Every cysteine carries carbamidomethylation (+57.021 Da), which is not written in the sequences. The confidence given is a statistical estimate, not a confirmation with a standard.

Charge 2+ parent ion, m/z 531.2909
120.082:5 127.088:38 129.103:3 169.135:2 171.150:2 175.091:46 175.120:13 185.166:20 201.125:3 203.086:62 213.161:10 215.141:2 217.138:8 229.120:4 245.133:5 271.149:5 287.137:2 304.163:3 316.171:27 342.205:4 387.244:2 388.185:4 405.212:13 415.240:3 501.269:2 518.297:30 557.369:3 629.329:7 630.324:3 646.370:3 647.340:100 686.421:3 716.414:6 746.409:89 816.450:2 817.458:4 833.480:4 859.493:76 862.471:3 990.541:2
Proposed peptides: {"AMLVEITER": "firm"}
Modified residues: none; Theoretical neutral mass: 1060.5587 Da; Mass error: +8.1 ppm; Protein: tRNA N6-adenosine threonylcarbamoyltransferase (OSGEP, Q9NPF4); Observed mass: 1060.567 Da; Residues whose order the peaks leave open: none
Annotation: {"175.12": "y_1", "304.16": "y_2", "405.21": "y_3", "518.30": "y_4", "647.34": "y_5", "746.41": "y_6", "859.49": "y_7", "990.54": "y_8", "203.09": "b_2", "316.17": "b_3", "415.24": "b_4", "287.14": "y_2-NH3", "388.19": "y_3-NH3", "501.27": "y_4-NH3", "629.33": "y_5-H2O", "175.09": "a_2", "387.24": "a_4", "185.17": "internal LV-CO", "201.13": "internal VE-CO", "213.16": "internal LV", "215.14": "internal IT", "217.14": "internal ML-CO", "229.12": "internal VE", "245.13": "internal ML", "342.21": "internal LVE"}

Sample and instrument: Taxon: Homo sapiens. Fragmentation used: HCD.